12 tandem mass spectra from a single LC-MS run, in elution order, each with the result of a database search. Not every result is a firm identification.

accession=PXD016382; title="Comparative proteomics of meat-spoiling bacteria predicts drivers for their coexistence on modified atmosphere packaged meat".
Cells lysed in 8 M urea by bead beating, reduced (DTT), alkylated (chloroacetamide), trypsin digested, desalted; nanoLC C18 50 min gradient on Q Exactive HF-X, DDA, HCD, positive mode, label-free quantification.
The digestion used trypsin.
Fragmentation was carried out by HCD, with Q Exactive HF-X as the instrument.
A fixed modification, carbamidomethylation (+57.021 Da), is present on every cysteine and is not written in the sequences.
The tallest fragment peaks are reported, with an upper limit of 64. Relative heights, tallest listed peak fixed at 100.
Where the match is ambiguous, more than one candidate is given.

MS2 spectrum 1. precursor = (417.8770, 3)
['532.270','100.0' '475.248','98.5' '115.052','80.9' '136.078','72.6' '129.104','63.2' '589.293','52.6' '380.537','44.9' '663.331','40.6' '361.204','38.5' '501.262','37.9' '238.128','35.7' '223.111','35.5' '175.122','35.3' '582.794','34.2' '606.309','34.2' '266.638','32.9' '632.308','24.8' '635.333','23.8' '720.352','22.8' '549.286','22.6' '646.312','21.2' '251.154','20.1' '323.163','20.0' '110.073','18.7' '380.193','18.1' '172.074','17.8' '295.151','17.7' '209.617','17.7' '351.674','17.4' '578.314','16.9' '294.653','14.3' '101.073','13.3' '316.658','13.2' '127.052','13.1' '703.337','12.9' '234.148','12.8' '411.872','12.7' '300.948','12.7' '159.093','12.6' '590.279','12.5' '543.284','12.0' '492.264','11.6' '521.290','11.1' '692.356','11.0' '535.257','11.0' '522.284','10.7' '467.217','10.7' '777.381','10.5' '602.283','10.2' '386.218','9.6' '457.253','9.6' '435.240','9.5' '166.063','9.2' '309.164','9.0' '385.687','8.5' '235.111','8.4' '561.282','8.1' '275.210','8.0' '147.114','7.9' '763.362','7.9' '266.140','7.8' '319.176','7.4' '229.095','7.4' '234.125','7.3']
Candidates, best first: unknown

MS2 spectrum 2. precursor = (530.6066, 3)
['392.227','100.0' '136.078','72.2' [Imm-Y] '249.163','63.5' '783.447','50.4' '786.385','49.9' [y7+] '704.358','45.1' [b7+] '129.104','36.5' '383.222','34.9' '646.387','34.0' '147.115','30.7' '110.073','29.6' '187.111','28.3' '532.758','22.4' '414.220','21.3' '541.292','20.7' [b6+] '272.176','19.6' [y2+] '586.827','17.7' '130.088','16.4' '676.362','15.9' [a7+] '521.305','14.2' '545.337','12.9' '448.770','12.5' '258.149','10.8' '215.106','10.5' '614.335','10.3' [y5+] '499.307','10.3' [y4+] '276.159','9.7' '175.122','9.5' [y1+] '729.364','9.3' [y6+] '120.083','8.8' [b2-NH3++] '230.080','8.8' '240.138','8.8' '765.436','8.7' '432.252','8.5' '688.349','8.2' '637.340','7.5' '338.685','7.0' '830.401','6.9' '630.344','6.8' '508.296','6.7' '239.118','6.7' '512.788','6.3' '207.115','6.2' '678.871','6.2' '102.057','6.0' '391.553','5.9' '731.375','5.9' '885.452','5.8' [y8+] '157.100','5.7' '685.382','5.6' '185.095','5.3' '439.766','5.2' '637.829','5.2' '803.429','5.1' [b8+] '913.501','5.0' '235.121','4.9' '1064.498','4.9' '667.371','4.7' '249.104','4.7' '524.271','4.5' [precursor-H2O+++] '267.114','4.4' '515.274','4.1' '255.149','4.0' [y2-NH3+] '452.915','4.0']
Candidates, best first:
  VRGNGGYVGDDNIPR isolated at M+1 - confident, 99%
Calculated monoisotopic mass: 1587.7754 Da | Bond coverage: 8 of 14 | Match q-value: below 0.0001

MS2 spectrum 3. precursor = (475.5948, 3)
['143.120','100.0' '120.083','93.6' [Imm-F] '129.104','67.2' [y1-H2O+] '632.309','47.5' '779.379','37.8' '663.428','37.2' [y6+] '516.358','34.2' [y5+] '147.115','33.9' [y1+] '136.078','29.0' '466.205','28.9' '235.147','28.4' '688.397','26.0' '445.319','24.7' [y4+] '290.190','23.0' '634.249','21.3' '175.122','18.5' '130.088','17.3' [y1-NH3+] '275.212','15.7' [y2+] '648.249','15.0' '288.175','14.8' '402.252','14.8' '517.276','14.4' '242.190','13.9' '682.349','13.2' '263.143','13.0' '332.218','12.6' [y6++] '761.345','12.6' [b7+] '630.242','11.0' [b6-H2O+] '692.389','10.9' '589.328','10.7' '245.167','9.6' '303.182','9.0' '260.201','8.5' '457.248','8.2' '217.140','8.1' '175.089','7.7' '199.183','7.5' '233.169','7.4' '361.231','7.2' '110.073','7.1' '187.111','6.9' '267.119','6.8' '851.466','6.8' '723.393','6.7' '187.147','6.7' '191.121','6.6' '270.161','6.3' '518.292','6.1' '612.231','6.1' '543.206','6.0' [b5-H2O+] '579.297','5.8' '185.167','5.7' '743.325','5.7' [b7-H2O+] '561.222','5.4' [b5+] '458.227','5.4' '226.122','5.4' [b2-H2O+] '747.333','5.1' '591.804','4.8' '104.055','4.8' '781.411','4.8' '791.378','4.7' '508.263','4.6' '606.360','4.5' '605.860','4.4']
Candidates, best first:
  DKDDSSIFAGIKK isolated at M+1 - confident, 99%
Calculated monoisotopic mass: 1422.7355 Da | Bond coverage: 6 of 12 | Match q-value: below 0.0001

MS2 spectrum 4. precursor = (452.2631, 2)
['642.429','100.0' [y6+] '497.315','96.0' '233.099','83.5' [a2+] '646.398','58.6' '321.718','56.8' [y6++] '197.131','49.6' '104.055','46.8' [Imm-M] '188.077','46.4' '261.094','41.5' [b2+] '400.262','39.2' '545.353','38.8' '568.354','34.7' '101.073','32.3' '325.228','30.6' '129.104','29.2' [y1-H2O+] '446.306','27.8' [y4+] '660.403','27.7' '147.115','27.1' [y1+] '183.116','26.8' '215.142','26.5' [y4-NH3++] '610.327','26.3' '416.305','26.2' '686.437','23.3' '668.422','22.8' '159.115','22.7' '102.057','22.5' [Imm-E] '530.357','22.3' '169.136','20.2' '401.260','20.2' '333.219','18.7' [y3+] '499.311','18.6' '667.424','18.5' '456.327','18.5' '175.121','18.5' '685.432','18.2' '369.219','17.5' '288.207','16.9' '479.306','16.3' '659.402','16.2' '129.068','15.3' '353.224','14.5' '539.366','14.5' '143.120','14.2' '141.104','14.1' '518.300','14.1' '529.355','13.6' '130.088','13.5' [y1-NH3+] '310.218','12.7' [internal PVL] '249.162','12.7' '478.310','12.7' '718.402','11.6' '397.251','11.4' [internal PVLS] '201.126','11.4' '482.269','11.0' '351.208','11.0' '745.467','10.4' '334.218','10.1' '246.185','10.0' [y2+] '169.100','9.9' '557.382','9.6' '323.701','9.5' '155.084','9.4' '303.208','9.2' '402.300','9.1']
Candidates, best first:
  MEPVLSVK isolated at M+1 - confident, 98%
Calculated monoisotopic mass: 901.4943 Da | Bond coverage: 5 of 7 | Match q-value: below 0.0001

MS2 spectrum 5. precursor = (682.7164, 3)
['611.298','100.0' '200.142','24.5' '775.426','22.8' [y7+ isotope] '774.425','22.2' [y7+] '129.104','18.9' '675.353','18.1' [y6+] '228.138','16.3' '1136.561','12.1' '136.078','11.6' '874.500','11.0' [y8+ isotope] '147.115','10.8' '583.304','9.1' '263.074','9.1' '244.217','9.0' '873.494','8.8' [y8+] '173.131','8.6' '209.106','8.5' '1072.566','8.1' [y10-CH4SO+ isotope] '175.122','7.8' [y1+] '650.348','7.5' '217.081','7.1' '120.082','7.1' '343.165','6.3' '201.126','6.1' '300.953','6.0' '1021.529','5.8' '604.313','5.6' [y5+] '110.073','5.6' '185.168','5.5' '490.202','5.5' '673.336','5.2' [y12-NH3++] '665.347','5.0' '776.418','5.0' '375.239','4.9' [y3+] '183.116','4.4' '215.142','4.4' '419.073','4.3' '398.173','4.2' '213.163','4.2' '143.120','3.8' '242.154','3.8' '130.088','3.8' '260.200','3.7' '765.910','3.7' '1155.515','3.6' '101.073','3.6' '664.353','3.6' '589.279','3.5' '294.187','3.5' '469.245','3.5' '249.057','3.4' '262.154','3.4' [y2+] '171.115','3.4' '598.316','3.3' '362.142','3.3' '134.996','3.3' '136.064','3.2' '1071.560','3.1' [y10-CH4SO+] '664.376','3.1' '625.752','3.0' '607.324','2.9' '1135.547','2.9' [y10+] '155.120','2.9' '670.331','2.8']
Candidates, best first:
  LKLEAKNLDM[Oxidation]VVANDISR isolated at M+1 - probable, 85%
  another sequence or form - unlikely, 15%
Calculated monoisotopic mass: 2044.0987 Da | Bond coverage: 8 of 17 | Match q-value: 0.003

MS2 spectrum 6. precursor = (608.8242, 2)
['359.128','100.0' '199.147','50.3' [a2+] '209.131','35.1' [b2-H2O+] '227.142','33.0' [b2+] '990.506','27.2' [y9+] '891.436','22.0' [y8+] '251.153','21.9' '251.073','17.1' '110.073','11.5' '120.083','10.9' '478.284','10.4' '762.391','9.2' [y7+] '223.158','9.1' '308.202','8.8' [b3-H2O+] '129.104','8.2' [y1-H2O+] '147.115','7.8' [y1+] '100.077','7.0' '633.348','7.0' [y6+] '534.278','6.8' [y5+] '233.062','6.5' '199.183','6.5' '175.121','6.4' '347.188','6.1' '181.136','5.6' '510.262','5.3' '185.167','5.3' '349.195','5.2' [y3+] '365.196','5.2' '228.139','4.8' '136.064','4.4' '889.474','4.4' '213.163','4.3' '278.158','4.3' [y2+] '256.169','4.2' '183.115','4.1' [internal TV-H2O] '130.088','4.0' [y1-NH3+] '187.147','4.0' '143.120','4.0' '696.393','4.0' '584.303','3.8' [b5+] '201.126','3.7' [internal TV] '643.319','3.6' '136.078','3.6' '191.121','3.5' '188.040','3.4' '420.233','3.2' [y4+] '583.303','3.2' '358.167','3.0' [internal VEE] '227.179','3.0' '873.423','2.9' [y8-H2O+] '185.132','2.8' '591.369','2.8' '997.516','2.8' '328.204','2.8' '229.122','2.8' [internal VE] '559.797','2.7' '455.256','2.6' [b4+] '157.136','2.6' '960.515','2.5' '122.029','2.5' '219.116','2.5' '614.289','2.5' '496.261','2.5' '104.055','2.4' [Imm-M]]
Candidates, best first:
  [Delta:H(2)C(2)]-VTVEEVNAAMK - probable, 85%
  another sequence or form - unlikely, 15%
Calculated monoisotopic mass: 1215.6169 Da | Bond coverage: 9 of 10 | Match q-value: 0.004

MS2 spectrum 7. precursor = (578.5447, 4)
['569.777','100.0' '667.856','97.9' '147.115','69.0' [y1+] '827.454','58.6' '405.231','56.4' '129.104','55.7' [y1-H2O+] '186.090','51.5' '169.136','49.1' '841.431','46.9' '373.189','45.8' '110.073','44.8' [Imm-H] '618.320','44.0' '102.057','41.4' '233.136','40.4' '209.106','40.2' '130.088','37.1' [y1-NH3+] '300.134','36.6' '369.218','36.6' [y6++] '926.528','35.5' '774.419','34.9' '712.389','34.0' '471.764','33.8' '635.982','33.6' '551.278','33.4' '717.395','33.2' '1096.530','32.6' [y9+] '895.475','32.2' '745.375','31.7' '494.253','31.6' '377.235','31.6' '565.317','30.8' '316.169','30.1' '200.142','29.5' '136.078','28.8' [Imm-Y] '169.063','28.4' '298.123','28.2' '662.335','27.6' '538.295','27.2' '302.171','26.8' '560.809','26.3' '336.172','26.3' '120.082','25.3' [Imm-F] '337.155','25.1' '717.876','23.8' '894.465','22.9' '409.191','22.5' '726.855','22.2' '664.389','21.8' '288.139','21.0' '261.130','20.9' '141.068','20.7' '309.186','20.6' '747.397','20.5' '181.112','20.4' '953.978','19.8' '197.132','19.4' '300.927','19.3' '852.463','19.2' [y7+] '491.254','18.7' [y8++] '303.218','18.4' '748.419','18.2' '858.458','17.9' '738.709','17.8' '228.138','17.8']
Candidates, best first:
  KLFATPQHGM[Oxidation]SDEDYSRLAK isolated at M+1 - likely, 80%
  KLFATPQH[Oxidation]GMSDEDYSRLAK isolated at M+1 - unlikely, 5%
  another sequence or form - unlikely, 15%

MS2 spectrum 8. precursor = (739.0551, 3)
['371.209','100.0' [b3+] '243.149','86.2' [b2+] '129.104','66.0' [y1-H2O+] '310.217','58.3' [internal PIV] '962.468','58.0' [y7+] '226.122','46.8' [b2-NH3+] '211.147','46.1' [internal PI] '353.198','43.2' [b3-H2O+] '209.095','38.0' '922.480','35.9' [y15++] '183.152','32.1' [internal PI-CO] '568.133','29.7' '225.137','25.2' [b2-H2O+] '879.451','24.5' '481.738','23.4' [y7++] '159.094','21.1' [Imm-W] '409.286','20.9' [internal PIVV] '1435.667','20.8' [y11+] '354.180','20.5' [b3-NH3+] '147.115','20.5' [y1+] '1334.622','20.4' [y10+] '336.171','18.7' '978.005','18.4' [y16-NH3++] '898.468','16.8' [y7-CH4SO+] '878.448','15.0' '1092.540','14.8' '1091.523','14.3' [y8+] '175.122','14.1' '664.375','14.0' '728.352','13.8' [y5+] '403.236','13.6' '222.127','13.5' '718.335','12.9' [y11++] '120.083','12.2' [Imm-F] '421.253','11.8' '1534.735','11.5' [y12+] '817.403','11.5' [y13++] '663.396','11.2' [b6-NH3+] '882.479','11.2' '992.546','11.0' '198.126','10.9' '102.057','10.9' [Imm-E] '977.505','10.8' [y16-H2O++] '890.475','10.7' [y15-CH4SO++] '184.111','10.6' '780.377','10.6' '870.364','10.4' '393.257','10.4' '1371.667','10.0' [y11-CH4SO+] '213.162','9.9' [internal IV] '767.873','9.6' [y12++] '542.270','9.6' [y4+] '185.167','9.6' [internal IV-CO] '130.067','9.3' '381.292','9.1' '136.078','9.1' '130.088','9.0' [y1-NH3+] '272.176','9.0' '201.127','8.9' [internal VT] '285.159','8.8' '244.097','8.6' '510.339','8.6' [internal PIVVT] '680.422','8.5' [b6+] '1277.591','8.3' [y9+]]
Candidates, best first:
  NKQPIVVTGWEPHWM[Oxidation]FTK isolated at M+1 - confident, 98%
Calculated monoisotopic mass: 2213.1092 Da | Bond coverage: 12 of 17 | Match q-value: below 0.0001

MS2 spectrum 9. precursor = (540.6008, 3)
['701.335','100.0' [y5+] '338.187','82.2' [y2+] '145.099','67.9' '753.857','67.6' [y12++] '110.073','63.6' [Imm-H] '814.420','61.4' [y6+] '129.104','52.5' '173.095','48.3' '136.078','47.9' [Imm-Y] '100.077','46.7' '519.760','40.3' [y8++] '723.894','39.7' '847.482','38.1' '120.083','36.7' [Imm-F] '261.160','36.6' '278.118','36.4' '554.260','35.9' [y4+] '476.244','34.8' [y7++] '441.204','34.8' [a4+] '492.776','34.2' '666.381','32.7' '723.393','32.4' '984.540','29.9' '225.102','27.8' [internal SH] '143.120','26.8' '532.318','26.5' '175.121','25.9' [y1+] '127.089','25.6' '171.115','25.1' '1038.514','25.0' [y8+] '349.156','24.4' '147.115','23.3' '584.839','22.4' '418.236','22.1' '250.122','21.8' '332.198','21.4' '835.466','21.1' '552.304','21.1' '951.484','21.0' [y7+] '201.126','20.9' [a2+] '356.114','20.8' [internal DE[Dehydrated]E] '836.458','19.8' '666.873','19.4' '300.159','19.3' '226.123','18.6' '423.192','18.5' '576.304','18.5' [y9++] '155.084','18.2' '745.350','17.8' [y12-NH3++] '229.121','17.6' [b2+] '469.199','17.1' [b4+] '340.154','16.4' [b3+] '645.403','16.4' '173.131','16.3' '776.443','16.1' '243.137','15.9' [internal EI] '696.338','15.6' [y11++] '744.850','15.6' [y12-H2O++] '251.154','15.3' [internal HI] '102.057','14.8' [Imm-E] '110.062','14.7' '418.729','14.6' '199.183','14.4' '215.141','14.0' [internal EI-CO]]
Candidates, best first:
  IDE[Dehydrated]EISHIFSEYR - likely, 70%
  IDEE[Dehydrated]ISHIFSEYR - unlikely, 20%

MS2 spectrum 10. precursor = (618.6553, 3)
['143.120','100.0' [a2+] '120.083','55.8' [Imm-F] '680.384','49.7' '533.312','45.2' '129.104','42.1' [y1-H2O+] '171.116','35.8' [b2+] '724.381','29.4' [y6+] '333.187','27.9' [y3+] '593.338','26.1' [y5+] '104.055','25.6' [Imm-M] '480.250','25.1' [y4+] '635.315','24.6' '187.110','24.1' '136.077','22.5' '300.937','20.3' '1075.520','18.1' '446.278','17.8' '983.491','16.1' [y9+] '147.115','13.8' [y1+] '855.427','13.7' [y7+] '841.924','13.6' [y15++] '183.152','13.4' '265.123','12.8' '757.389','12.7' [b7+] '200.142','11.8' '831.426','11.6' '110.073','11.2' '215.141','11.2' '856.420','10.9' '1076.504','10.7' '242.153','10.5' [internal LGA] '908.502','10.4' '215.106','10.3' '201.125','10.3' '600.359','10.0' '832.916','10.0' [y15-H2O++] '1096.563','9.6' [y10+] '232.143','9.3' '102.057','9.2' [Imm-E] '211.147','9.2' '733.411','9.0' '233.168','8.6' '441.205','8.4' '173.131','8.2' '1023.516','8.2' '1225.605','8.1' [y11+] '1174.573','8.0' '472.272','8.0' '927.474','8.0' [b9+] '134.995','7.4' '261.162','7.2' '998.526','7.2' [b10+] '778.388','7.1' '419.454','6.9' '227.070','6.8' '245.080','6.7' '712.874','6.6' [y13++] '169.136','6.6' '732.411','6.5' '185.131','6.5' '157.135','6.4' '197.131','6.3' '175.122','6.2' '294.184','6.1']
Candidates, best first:
  GIEEAKELGAMMLFGEK isolated at M+1 - confident, 99%
Calculated monoisotopic mass: 1851.9111 Da | Bond coverage: 12 of 16 | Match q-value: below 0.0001

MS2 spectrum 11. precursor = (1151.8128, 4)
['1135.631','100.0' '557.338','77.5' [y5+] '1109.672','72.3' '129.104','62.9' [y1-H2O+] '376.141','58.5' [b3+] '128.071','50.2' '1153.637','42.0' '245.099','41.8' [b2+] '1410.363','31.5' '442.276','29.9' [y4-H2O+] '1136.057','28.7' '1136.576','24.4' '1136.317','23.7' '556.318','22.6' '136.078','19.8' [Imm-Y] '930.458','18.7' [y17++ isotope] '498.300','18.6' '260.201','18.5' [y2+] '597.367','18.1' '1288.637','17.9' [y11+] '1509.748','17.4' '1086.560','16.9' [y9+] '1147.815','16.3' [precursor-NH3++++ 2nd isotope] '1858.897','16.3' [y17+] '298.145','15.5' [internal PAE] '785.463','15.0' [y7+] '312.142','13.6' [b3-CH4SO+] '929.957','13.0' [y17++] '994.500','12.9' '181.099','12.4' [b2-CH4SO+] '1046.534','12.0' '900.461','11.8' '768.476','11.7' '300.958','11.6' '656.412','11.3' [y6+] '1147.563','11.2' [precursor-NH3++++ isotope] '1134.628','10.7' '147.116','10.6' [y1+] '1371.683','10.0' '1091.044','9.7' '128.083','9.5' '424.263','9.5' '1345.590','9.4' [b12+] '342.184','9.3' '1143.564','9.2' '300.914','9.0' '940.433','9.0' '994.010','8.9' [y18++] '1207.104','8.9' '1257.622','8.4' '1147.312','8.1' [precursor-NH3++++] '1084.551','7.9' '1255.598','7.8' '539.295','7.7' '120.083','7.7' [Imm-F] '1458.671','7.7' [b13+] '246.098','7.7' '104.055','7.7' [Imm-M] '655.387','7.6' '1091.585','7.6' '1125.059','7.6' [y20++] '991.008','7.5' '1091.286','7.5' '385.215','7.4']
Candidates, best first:
  M[Oxidation]PMPQWGGDLSELKFEDITYYVKPSEGTVSDWDEVPAEIK isolated at M+1 - possible, 50%
  MPM[Oxidation]PQWGGDLSELKFEDITYYVKPSEGTVSDWDEVPAEIK isolated at M+1 - unlikely, 5%
  another sequence or form - possible, 45%

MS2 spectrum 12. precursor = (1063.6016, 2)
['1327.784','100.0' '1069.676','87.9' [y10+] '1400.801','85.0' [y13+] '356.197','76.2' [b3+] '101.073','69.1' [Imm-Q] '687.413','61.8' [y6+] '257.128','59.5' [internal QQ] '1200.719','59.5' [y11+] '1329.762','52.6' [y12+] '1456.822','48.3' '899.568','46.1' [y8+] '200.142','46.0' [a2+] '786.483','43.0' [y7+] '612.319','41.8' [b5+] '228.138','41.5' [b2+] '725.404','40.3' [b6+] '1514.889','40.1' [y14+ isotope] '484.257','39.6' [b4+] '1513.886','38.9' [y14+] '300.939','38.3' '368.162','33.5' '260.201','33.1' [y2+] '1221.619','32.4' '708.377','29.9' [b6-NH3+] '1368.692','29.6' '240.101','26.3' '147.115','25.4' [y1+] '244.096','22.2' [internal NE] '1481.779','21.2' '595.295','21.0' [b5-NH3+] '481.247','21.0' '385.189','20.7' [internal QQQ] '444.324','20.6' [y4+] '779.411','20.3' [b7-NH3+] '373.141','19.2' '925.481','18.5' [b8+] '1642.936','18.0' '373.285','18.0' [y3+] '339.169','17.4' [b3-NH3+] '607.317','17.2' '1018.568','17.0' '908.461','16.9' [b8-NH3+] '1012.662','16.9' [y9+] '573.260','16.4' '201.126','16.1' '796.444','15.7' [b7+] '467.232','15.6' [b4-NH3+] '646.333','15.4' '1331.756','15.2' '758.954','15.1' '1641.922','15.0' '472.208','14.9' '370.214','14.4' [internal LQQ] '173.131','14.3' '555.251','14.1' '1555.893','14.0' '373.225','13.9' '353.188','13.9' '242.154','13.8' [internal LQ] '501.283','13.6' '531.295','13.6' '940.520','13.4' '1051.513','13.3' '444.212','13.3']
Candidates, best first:
  NLQQQLAEMGLLVNEAILK isolated at M+1 - confident, 99%
Calculated monoisotopic mass: 2124.1613 Da | Bond coverage: 16 of 18 | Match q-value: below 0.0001